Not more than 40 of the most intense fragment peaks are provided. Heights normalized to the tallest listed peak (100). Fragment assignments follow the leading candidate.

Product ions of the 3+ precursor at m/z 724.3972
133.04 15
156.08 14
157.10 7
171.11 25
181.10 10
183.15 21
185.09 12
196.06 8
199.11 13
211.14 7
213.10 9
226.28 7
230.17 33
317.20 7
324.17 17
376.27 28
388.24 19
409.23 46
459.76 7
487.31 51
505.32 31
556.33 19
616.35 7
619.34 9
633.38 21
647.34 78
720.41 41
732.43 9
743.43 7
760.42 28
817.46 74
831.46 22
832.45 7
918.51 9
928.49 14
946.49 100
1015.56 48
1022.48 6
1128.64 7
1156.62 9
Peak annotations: 376.27: y1; 505.32: y2; 633.38: y3; 720.41: y4; 817.46: y5; 409.23: y5²⁺; 918.51: y6; 459.76: y6²⁺; 1015.56: y7; 1128.64: y8; 317.20: b1; 388.24: b2; 487.31: b3; 647.34: b4; 760.42: b5; 831.46: b6; 946.49: b7; 1156.62: b9; 616.35: y3-NH3; 619.34: a4; 732.43: a5; 157.10: int(PS-CO); 171.11: int(AV); 181.10: int(PT-H2O); 183.15: int(PL-CO); 185.09: int(PS); 199.11: int(PT); 211.14: int(PL); 133.04: C(cam) immonium; 230.17: whole tag
Peptide matches:
#1 [TMT6plex]-SAVC[Carbamidomethyl]IADPLPTPSQEK[TMT6plex] 99%
Formula: C89[13C]8H161N21[15N]2O30S
Mass error: -0.5 ppm
Explained intensity: 88%
Cleavages seen: 15 of 15
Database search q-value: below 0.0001
Protein's organism: Homo sapiens
Precursor neutral mass: 2170.170 Da
Order taken from the database: none

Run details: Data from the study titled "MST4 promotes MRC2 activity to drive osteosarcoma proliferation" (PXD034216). Taxon: Homo sapiens. Digestion protease: trypsin. Run on Orbitrap Fusion, fragmented with HCD.